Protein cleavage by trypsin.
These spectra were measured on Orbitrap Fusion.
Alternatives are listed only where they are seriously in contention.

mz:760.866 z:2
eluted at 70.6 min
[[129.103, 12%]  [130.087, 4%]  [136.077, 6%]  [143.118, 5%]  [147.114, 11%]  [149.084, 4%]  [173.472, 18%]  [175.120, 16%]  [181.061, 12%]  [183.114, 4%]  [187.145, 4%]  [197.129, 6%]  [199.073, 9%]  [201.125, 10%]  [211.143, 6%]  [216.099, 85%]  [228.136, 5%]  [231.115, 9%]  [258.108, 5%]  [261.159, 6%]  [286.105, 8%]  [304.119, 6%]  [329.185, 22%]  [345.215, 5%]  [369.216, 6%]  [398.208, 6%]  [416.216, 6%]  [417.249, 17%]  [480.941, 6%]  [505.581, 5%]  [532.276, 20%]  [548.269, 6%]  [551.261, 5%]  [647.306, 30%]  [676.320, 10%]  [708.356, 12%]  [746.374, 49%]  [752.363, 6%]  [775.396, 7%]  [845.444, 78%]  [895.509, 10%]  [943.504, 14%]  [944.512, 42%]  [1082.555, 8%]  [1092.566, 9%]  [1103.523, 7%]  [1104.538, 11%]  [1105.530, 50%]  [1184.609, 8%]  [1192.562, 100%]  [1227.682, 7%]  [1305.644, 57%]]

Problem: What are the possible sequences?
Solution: SQLSC[Carboxymethyl]VVVDDIER (confidence 99%)

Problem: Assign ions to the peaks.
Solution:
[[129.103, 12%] [unknown]  [130.087, 4%] [unknown]  [136.077, 6%] [unknown]  [143.118, 5%] [unknown]  [147.114, 11%] [unknown]  [149.084, 4%] [unknown]  [173.472, 18%] [unknown]  [175.120, 16%] [y_1]  [181.061, 12%] [unknown]  [183.114, 4%] [internal-LS-H2O]  [187.145, 4%] [unknown]  [197.129, 6%] [unknown]  [199.073, 9%] [b_2-NH3]  [201.125, 10%] [internal-LS]  [211.143, 6%] [unknown]  [216.099, 85%] [b_2]  [228.136, 5%] [unknown]  [231.115, 9%] [unknown]  [258.108, 5%] [unknown]  [261.159, 6%] [unknown]  [286.105, 8%] [unknown]  [304.119, 6%] [unknown]  [329.185, 22%] [b_3]  [345.215, 5%] [unknown]  [369.216, 6%] [unknown]  [398.208, 6%] [b_4-H2O]  [416.216, 6%] [b_4]  [417.249, 17%] [y_3]  [480.941, 6%] [unknown]  [505.581, 5%] [unknown]  [532.276, 20%] [y_4]  [548.269, 6%] [unknown]  [551.261, 5%] [unknown]  [647.306, 30%] [y_5]  [676.320, 10%] [unknown]  [708.356, 12%] [y_12-H2O^2]  [746.374, 49%] [y_6]  [752.363, 6%] [parent-NH3^2]  [775.396, 7%] [unknown]  [845.444, 78%] [y_7]  [895.509, 10%] [unknown]  [943.504, 14%] [unknown]  [944.512, 42%] [y_8]  [1082.555, 8%] [unknown]  [1092.566, 9%] [unknown]  [1103.523, 7%] [unknown]  [1104.538, 11%] [unknown]  [1105.530, 50%] [y_9]  [1184.609, 8%] [unknown]  [1192.562, 100%] [y_10]  [1227.682, 7%] [unknown]  [1305.644, 57%] [y_11]]

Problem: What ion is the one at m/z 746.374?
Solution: m/z 746.374 is identified as y_6, representing the last 6 residues (VDDIER), charge 1+.

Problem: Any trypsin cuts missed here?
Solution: None present.

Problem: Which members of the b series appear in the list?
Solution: b2, b3 and b4.